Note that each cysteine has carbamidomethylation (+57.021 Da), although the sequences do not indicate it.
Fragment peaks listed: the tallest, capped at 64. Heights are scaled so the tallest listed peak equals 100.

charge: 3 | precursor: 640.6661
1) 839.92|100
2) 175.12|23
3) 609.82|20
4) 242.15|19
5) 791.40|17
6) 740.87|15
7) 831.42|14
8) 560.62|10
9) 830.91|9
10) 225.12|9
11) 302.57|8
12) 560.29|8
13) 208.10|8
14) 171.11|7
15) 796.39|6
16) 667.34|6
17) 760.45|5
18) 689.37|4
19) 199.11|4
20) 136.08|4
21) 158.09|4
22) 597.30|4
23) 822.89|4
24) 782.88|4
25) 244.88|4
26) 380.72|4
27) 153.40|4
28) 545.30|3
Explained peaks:
ion	m/z
y14++	839.92
y1	175.12
y10++	609.82
b2	242.15
y13++	791.40
y12++	740.87
y14-NH3++	831.42
y14+++ 13C	560.62
y14-H2O++	830.91
b2-NH3	225.12
y14+++	560.29
int(PT-CO)	171.11
y11++	667.34
y6	760.45
int(PT)	199.11
y1-NH3	158.09
y13-NH3++	782.88
y6++	380.72
y9++	545.30
Peptide candidates: {"LQPTFDEITDRAETKR": 0.99}
Formula: C82H134N24O29; Calculated mass: 1918.9749 Da; Error: +0.8 ppm; Matched intensity: 86%; Bonds covered: 8 of 15; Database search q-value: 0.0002; Measured neutral mass: 1918.976 Da; Order taken from the database: L1-Q2, I8-D10, R11-K15

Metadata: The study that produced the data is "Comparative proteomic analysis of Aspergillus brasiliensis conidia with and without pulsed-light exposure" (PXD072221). The analysed material came from Aspergillus brasiliensis CBS 101740. Sample details: strain: CBS 101740; material: conidia; treatment: pulsed light; dose: 1.24 J/cm2. Peptides were produced with trypsin as the protease. Measurements were performed with Q Exactive HF as the instrument.